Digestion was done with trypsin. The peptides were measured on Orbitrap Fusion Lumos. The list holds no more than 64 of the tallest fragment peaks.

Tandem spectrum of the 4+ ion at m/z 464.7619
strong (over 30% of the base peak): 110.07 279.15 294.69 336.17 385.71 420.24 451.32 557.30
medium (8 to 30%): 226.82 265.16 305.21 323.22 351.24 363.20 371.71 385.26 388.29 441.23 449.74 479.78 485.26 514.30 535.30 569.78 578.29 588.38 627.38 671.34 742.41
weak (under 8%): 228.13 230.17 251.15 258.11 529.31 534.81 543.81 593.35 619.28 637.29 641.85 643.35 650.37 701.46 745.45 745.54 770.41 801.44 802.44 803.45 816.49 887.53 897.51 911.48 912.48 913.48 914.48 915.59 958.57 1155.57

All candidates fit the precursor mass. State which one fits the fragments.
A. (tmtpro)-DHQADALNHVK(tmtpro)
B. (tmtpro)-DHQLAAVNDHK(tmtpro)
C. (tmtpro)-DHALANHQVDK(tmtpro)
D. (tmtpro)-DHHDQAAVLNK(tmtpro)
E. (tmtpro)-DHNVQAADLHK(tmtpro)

E, peptide (tmtpro)-DHNVQAADLHK(tmtpro).

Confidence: almost certain
Fragment ions: 451.32 [y1], 588.38 [y2], 294.69 [y2++], 701.46 [y3], 351.24 [y3++], 816.49 [y4], 887.53 [y5], 958.57 [y6], 479.78 [y6++], 543.81 [y7++], 593.35 [y8++], 650.37 [y9++], 420.24 [b1], 557.30 [b2], 279.15 [b2++], 671.34 [b3], 336.17 [b3++], 770.41 [b4], 385.71 [b4++], 449.74 [b5++], 485.26 [b6++], 1155.57 [b8], 578.29 [b8++], 534.81 [y7-H2O++], 535.30 [y7-NH3++], 641.85 [y9-NH3++], 441.23 [b5-NH3++], 569.78 [b8-NH3++], 529.31 [a2], 643.35 [a3], 228.13 [internal VQ], 251.15 [internal LH], 258.11 [internal AAD], 110.07 [H immonium], 305.21 [intact tag]